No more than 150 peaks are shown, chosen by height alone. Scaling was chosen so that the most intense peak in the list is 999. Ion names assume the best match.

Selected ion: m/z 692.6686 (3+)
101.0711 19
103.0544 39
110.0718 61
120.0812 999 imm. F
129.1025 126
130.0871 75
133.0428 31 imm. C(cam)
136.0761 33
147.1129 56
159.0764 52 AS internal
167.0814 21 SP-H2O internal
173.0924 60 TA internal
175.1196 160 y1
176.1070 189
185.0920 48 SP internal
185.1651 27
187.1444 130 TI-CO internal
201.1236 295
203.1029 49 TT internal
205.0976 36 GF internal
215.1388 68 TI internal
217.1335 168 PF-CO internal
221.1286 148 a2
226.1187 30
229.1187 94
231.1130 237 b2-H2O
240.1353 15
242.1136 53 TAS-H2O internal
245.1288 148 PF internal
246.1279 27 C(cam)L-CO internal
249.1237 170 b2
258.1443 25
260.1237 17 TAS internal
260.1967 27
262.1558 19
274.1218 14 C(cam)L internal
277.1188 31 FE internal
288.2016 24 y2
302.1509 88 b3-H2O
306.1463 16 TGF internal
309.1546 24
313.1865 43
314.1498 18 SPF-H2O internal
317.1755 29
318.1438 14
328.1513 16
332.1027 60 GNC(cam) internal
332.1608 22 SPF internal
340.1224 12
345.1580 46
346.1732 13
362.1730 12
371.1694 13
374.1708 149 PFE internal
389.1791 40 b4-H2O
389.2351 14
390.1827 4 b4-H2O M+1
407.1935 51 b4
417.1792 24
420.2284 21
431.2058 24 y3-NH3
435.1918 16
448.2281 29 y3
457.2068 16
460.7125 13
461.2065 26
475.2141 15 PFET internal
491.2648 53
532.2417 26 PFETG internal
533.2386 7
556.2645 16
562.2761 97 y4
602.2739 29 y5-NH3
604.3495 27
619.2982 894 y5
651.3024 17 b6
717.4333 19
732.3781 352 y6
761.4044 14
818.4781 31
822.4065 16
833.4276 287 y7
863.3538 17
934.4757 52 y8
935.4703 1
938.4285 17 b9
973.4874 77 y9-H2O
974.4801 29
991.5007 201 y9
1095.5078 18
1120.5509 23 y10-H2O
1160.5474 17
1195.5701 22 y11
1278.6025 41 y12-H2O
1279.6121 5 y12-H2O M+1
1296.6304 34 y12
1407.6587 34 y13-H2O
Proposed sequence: FTASPFETGFGTTIGNC(cam)LR
Conf.: 99%
Elemental formula: C92H138N24O29S
Matched intensity: 76%
Backbone bonds with an ion: 15 of 18
Neutral mass: 2074.984 Da
Order not shown by the fragments: F1-T2, A3-S4, P5-F6
Likely also present: EAFSKPETIDAATLLAC(cam)LK, charge 3, m/z 693.37; its peaks: y1 147.11, y2 260.20, y3 420.23, y4 491.26, y5 604.35, y6 717.43, y7 818.48

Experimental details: Sample details: organism: Treponema pedis; material: cell pellet. Digestion: trypsin. Instrument: Q Exactive.